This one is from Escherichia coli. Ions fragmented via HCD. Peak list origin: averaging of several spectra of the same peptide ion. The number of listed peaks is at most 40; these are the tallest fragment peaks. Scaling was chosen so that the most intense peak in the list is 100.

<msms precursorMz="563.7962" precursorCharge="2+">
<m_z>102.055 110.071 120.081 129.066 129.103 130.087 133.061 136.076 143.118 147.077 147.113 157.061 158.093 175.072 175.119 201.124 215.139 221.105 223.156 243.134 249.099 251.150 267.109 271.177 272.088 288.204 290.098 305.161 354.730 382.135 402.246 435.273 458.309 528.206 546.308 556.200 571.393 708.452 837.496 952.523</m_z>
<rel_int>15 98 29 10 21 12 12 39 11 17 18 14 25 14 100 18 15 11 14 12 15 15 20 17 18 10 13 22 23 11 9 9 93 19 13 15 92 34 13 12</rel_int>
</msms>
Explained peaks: y1 +R = 175.119, y2 +L = 288.204, y4 +GL = 458.309, y5 +L = 571.393, y6 +H = 708.452, y6++ = 354.730, y7 +E = 837.496, y8 +D = 952.523, b2 +SS = 175.072, b3 +D = 290.098, b5 +EH = 556.200, y1-NH3 = 158.093, y2-NH3 = 271.177, b2-H2O = 157.061, b3-H2O = 272.088, a2 = 147.077, a5 = 528.206, internal-HL-CO = 223.156, internal-EH-H2O = 249.099, internal-HL = 251.150, internal-EH = 267.109, internal-DEH = 382.135, immonium E = 102.055, immonium H = 110.071
Likeliest peptide: SSDEHLGLLR
Posterior probability: 0.99
Alternatives: -
Chemical formula: C47H79N15O17
Calculated mass: 1125.5778 Da
Explained intensity: 73%
Bond coverage: 7 of 9
From protein: Multiphosphoryl transfer protein (fruB, P69811)
Protein positions: 102-111
Protein's organism: Escherichia coli